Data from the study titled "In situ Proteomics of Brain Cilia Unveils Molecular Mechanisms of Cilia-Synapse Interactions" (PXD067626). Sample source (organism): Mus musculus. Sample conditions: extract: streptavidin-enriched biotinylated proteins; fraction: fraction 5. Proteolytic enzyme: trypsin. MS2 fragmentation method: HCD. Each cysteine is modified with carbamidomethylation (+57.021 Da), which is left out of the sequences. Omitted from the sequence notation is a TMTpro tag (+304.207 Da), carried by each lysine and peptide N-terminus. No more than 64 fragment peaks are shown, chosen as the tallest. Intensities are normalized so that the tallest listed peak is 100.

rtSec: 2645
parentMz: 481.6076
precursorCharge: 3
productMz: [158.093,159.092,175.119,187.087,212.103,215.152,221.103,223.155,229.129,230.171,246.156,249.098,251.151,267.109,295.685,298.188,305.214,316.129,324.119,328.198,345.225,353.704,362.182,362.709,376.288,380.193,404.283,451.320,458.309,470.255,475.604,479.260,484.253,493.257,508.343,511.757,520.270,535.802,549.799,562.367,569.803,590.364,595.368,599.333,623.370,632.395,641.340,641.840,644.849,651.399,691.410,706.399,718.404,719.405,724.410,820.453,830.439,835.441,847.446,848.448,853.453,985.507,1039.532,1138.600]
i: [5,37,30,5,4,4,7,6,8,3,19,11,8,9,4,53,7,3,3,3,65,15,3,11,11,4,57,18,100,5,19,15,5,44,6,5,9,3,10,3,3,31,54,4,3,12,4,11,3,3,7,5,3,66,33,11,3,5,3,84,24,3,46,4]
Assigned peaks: 175.12 (y1), 246.16 (y2), 345.23 (y3), 458.31 (y4), 595.37 (y5), 298.19 (y5^2), 724.41 (y6), 362.71 (y6^2), 853.45 (y7), 1039.53 (y8), 520.27 (y8^2), 404.28 (b1), 590.36 (b2), 719.41 (b3), 848.45 (b4), 985.51 (b5), 493.26 (b5^2), 549.80 (b6^2), 599.33 (b7^2), 158.09 (y1-NH3), 229.13 (y2-NH3), 328.20 (y3-NH3), 706.40 (y6-H2O), 353.70 (y6-H2O^2), 835.44 (y7-H2O), 511.76 (y8-NH3^2), 830.44 (b4-H2O), 484.25 (b5-H2O^2), 376.29 (a1), 562.37 (a2), 691.41 (a3), 820.45 (a4), 475.60 (parent-H2O^3), 223.16 (internal-HL-CO), 249.10 (internal-EH-H2O), 251.15 (internal-HL), 267.11 (internal-EH), 316.13 (internal-WE), 362.18 (internal-EHL-H2O), 380.19 (internal-EHL), 479.26 (internal-EHLV), 159.09 (W immonium), 305.21 (tag ion)
Leading candidate: VWEEHLVAR
Probability correct: 0.99
Elemental formula: C60[13C]7H104N16[15N]2O17; Error: +0.5 ppm; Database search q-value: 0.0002; Protein match: Serine/threonine-protein kinase Nek1 (Nek1, P51954); Neutral mass: 1441.801 Da